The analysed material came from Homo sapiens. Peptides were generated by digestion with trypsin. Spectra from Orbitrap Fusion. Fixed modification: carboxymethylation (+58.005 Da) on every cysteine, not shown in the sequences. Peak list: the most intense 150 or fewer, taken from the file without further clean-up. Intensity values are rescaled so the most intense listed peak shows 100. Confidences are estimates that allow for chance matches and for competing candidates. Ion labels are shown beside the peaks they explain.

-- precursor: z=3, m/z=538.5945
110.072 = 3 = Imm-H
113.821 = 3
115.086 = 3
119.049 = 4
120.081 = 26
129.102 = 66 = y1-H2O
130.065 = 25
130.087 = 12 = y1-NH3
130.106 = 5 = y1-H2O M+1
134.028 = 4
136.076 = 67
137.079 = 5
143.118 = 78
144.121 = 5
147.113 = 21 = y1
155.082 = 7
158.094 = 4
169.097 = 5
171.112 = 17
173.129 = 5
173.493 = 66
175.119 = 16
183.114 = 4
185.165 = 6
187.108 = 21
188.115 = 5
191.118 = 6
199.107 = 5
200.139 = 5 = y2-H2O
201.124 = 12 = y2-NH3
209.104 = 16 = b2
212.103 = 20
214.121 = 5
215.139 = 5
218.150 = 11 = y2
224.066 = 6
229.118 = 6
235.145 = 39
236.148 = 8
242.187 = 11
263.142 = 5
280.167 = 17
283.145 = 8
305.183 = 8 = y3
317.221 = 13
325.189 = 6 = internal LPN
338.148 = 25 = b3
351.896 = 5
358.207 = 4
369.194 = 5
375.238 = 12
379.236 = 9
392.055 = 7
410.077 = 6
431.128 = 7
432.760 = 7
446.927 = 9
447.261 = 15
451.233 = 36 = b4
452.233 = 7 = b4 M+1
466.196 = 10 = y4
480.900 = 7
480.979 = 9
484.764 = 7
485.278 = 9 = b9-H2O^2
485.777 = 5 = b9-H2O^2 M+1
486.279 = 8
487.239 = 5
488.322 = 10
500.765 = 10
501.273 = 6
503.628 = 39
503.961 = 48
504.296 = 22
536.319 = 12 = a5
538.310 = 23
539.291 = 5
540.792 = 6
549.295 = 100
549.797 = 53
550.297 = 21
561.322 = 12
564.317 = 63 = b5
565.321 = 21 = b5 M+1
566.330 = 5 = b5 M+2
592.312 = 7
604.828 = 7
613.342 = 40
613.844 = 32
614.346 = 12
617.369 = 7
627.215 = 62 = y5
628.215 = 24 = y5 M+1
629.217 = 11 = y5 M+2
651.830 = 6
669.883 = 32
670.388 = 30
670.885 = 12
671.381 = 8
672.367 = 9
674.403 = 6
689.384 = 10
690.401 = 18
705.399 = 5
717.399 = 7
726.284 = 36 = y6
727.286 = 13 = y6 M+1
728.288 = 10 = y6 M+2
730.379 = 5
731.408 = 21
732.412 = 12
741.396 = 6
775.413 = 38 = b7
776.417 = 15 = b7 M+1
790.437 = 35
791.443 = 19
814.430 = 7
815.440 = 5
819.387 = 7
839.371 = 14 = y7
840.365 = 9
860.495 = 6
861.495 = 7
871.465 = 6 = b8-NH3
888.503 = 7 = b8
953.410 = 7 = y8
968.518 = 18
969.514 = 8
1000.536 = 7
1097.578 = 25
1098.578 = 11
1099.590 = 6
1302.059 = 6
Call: AHEILPNLVCCSAK (very strong)
Modified residues: only the fixed ones; Formula: C68H112N18O23S2; Bonds covered: 12 of 13; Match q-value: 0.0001; From protein: T-complex protein 1 subunit theta (CCT8, P50990); Position in protein: 139-152; Species: Homo sapiens; Neutral mass: 1612.762 Da; Order not fixed by the main ion series: A1-H2